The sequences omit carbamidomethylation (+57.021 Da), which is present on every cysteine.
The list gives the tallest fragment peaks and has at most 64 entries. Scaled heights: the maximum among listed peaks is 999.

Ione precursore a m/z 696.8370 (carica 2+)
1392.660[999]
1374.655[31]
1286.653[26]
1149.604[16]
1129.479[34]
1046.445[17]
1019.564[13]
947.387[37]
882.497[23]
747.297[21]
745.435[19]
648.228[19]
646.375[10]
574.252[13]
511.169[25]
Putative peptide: [Acetyl]-SDEHHVEAVTVK
Conf.: 0.99
Alternative assignments: none close
Molecular formula: C59H93N17O22
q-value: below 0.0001
Observed mass: 1391.659 Da
Order not fixed by the main ion series: S1-E3, E7-A8, V11-K12
Matched peaks: 646.375 -> y_6, 745.435 -> y_7 +V, 882.497 -> y_8 +H, 1019.564 -> y_9 +H, 511.169 -> b_4, 648.228 -> b_5 +H, 747.297 -> b_6 +V, 947.387 -> b_8 +EA, 1046.445 -> b_9 +V, 574.252 -> b_10++ +T, 1129.479 -> b_10-H2O, 1392.660 -> precursor

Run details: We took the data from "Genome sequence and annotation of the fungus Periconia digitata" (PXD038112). Species of origin: Periconia digitata. Proteomic data were generated to support genome annotation of the fungus Periconia digitata, grown in several liquid media. Mycelium proteins were extracted sequentially with different buffers and analysed by LC-MS/MS. The sample: strain: Y3 (CNCM I-4278); material: mycelium. Proteins were cut into peptides with trypsin. Measurements were performed with timsTOF Pro as the instrument.